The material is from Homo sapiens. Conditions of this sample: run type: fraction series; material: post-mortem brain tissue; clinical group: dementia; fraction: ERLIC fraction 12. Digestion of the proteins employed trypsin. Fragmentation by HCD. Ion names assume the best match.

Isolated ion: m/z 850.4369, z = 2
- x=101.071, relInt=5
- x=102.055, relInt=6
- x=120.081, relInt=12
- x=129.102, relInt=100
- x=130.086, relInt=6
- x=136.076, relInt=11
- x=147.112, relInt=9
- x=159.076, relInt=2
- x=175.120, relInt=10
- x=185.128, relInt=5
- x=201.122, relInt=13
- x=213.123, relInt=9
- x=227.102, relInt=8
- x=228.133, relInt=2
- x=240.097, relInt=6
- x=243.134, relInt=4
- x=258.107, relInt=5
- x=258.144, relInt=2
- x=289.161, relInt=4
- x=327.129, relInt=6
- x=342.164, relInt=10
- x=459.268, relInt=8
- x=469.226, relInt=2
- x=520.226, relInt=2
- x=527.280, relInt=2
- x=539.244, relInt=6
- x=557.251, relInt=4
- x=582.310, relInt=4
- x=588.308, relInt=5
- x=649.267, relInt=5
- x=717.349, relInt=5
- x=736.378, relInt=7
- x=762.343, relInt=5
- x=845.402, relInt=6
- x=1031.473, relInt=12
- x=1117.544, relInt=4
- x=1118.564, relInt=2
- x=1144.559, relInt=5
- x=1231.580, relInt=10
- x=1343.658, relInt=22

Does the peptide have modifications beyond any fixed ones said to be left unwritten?
Yes, namely deamidation on Q5.

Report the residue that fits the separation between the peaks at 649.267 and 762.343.
The spacing comes out at 113.076. That corresponds to leucine or isoleucine (L/I), residue mass 113.084.

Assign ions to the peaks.
m/z 147.112: y1
m/z 520.226: y4
m/z 649.267: y5
m/z 762.343: y6
m/z 1117.544: y9
m/z 1343.658: y11
m/z 736.378: y12++
m/z 129.102: y1-H2O
m/z 130.086: y1-NH3
m/z 258.144: y2-H2O
m/z 582.310: b10-NH3++
m/z 201.122: a2
m/z 469.226: int PQ[Deamidated]LE
m/z 102.055: imm E

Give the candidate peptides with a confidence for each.
1) DIKPQ[Deamidated]LELIEDEEK: high, 99%

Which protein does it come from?
Microtubule-associated protein 1B (MAP1B, P46821), residues 853 to 866.